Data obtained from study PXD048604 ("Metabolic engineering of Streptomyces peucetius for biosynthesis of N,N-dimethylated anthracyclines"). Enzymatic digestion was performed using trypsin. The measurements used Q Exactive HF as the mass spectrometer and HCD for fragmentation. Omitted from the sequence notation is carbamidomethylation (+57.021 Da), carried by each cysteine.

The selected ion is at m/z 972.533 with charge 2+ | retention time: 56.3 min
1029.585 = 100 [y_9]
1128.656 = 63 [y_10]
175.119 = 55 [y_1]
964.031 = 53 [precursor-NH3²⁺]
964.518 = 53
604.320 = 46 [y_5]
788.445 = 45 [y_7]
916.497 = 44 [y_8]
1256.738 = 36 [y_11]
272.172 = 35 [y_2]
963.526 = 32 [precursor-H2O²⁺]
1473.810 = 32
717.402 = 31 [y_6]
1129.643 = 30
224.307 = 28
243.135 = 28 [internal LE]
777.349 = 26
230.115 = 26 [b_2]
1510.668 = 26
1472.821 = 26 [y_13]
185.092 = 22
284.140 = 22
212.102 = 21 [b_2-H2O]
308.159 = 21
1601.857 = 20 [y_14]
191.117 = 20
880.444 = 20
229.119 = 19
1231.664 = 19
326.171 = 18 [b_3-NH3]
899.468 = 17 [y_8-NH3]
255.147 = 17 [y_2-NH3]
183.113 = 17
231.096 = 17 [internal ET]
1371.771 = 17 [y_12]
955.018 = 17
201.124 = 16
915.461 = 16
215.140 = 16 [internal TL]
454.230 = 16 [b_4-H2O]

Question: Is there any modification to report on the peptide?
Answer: None to report.

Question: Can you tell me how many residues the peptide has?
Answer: The peptide has 17 residues.

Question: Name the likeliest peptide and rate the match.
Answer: QTLETDKVLQAIGFQPR
How sure: firm
Close rivals: -

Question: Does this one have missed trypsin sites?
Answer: Yes: after K7 (1 in all).

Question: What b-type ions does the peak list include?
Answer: b2.